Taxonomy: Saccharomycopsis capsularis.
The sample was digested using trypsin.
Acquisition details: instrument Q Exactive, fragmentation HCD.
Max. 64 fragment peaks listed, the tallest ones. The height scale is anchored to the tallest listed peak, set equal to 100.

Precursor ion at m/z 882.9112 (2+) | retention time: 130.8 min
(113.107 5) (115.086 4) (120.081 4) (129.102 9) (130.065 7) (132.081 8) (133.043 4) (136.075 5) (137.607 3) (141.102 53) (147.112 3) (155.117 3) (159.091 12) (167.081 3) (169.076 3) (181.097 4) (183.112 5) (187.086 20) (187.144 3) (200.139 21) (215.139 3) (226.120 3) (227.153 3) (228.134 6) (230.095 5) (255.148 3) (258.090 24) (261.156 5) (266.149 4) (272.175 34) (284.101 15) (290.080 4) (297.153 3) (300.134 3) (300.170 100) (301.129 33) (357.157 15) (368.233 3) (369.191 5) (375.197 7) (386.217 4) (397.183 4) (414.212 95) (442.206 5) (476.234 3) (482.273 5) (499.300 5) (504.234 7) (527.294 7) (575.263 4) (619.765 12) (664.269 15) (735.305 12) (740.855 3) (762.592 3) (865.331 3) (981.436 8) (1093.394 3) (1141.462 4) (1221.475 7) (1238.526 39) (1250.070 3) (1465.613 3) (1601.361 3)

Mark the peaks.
{"y1 +K": 147.112, "y2 +N": 261.156, "y3 +N": 375.197, "y4 +E": 504.234, "y5 +C[+57.0215]": 664.269, "y9": 1141.462, "y10 +P": 1238.526, "y10++": 619.765, "b2 +LW": 300.170, "b3 +N": 414.212, "b4 +L": 527.294, "y1-H2O": 129.102, "b3-NH3": 397.183, "a2": 272.175, "a3": 386.217, "a4": 499.300, "NL-CO internal": 200.139, "NL internal": 228.134, "C[+57.0215]E internal": 290.080, "WN internal": 301.129, "PAVFC[+57.0215] internal": 575.263, "F immonium": 120.081, "C(cam) immonium": 133.043, "W immonium": 159.091}

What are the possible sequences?
LWNLPAVFC[+57.0215]C[+57.0215]ENNK
Confidence: very high